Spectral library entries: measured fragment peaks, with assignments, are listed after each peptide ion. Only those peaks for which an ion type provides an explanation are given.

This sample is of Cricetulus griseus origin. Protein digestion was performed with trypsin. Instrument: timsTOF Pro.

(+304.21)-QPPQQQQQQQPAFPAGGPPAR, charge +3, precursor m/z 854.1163
m/z 120.08 I 9 (immonium F)
m/z 155.08 I 5 (int GP)
m/z 169.10 I 18 (int PA)
m/z 175.12 I 5 (y1)
m/z 257.12 I 48 (int QQ)
m/z 405.28 I 7 (a1)
m/z 423.23 I 8 (y4-NH3)
m/z 433.27 I 70 (b1)
m/z 440.26 I 4 (y4)
m/z 519.28 I 5 (y11^2)
m/z 530.32 I 4 (b2)
m/z 554.30 I 4 (y6)
m/z 579.29 I 6 (int PPQQQ)
m/z 707.34 I 7 (int PPQQQQ)
m/z 722.39 I 85 (y8)
m/z 727.44 I 3 (a4)
m/z 755.43 I 23 (b4)
m/z 869.46 I 10 (y9)
m/z 883.49 I 24 (b5)
m/z 940.48 I 7 (y10)
m/z 1011.56 I 17 (b6)
m/z 1037.55 I 100 (y11)
m/z 1056.01 I 3 (y20-NH3^2)
m/z 1139.61 I 7 (b7)
m/z 1165.61 I 8 (y12)
m/z 1249.66 I 7 (b8-H2O)
m/z 1267.68 I 14 (b8)
m/z 1293.67 I 4 (y13)
m/z 1377.71 I 7 (b9-H2O)
m/z 1395.72 I 11 (b9)
m/z 1523.79 I 20 (b10)
m/z 2128.06 I 17 (y20)
Reliability: 0.99

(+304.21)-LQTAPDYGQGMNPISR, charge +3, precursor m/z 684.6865
m/z 136.08 I 100 (immonium Y)
m/z 175.12 I 39 (y1)
m/z 418.30 I 22 (b1)
m/z 455.27 I 7 (y4-NH3)
m/z 472.29 I 21 (y4)
m/z 546.35 I 25 (b2)
m/z 586.33 I 19 (y5)
m/z 629.39 I 28 (b3-H2O)
m/z 647.41 I 31 (b3)
m/z 690.45 I 19 (a4)
m/z 717.36 I 10 (y6)
m/z 718.44 I 29 (b4)
m/z 774.39 I 41 (y7)
m/z 902.45 I 18 (y8)
m/z 930.52 I 14 (b6)
m/z 942.43 I 10 (y9-NH3)
m/z 959.47 I 31 (y9)
m/z 1122.53 I 8 (y10)
Reliability: 0.99

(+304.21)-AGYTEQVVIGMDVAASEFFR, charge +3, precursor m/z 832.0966
m/z 120.08 I 56 (immonium F)
m/z 136.08 I 64 (immonium Y)
m/z 175.12 I 12 (y1)
m/z 376.25 I 8 (b1)
m/z 433.27 I 15 (b2)
m/z 596.33 I 60 (b3)
m/z 669.39 I 7 (a4)
m/z 679.37 I 32 (b4-H2O)
m/z 685.33 I 8 (y5)
m/z 697.38 I 58 (b4)
m/z 756.36 I 27 (y6)
m/z 826.42 I 90 (b5)
m/z 827.41 I 18 (y7)
m/z 926.47 I 32 (y8)
m/z 954.48 I 100 (b6)
m/z 1041.50 I 16 (y9)
m/z 1053.56 I 29 (b7)
m/z 1152.61 I 10 (b8)
m/z 1172.53 I 12 (y10)
m/z 1229.56 I 45 (y11)
Reliability: 0.99